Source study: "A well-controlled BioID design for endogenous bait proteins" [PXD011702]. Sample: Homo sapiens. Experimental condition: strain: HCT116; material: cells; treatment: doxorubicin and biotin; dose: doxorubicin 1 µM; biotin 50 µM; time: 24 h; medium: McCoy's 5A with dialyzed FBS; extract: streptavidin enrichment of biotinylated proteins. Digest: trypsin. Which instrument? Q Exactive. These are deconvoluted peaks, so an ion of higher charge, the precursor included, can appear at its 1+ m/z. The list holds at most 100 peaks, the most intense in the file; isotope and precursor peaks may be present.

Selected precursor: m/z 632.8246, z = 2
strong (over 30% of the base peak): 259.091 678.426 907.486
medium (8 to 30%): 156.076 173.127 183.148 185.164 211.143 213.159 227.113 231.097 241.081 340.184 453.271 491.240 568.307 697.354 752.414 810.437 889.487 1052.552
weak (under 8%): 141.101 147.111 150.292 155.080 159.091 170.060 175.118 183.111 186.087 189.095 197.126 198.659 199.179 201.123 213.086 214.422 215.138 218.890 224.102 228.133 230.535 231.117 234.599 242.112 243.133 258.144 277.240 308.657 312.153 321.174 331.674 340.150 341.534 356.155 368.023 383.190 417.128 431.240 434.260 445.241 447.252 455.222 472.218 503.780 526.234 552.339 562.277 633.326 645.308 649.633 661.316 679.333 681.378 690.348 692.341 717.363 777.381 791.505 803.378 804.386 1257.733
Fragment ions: 156.076: y1 +H; 227.113: y2 +A; 356.155: y3 +E; 455.222: y4 +V; 697.354: y6 +EL; 907.486: y8 +PL; 503.780: y9^2+ +V; 259.091: b2 +EE; 889.487: y8-H2O; 445.241: y8-H2O^2+; 241.081: b2-H2O; 340.150: b3-H2O; 679.333: b6-H2O; 231.097: a2; 183.148: internal PL-CO; 185.164: internal LV-CO; 197.126: internal VP; 211.143: internal PL; 213.159: internal LV; 215.138: internal LE-CO; 243.133: internal LE; 340.184: internal PLE; 453.271: internal PLEL; 552.339: internal PLELV; 681.378: internal PLELVE
Candidates, best first:
1. EEVPLELVEAH [99%]
PTMs: none
Molecular formula: C56H89N13O20
Calculated monoisotopic mass: 1263.6347 Da
Error: -0.0 ppm
Bond coverage: 7 of 10
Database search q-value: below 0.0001
From protein: SWI/SNF complex subunit SMARCC1 (SMARCC1, Q92922)
Location: 727-737
Protein's organism: Homo sapiens
Peptide ends: one end was not made by the enzyme
Residues whose order the peaks leave open: P4-L5, E6-L7